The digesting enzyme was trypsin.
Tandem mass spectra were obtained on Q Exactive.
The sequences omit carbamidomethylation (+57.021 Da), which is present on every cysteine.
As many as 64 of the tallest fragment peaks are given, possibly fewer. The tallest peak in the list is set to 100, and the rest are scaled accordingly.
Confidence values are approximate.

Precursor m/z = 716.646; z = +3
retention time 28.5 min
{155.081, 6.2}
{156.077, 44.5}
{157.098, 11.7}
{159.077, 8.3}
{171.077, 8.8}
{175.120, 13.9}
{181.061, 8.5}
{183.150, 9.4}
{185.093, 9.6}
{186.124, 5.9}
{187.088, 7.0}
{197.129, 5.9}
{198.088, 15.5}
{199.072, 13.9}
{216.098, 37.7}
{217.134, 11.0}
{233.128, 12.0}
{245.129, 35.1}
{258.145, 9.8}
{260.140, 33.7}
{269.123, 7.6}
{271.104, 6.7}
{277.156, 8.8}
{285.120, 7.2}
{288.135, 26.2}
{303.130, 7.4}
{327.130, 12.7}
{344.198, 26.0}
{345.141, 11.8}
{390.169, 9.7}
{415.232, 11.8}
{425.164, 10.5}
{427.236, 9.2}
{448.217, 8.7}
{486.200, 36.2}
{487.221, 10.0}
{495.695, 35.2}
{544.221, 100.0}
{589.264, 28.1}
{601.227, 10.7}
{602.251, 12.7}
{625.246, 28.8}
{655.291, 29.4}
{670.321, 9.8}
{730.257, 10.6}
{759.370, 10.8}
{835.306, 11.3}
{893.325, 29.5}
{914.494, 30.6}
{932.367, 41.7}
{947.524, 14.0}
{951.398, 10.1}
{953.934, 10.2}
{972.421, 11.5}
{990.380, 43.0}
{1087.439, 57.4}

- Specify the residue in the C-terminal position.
  H, that is, histidine.

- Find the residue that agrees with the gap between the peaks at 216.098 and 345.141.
  Subtraction gives 129.043, which matches the residue mass of glutamate (E) (129.043).

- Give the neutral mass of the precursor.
  2146.916 Da, the result of (m/z minus 1.00728) times 3.

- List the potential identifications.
  QSEPFVASQSPPYEDGSADH 99%

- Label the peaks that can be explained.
  156.077 is y1, 157.098 is internal SP-CO, 159.077 is internal AS, 185.093 is internal SP, 198.088 is b2-H2O, 199.072 is b2-NH3, 216.098 is b2, 217.134 is internal PF-CO, 245.129 is internal PF, 258.145 is internal VAS, 271.104 is y2, 285.120 is internal SQS-H2O, 303.130 is internal SQS, 327.130 is b3-H2O, 344.198 is internal PFV, 345.141 is b3, 390.169 is internal PYE, 415.232 is internal PFVA, 425.164 is b4-NH3, 486.200 is y5, 487.221 is internal PPYE, 495.695 is y9++, 544.221 is y10++, 589.264 is b5, 601.227 is y6, 602.251 is internal PPYED, 670.321 is b6-H2O, 730.257 is y7, 759.370 is b7, 893.325 is y8, 990.380 is y9, 1087.439 is y10

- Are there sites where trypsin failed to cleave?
  None.

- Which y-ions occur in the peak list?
  y1, y2, y5, y6, y7, y8, y9 and y10.

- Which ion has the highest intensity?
  The peak at m/z 544.221 is assigned to y10++, which represents the last 10 residues (PPYEDGSADH), charge 2+.

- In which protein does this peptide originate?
  Potassium channel subfamily K member 1 (Kcnk1, O08581), residues 317 to 336.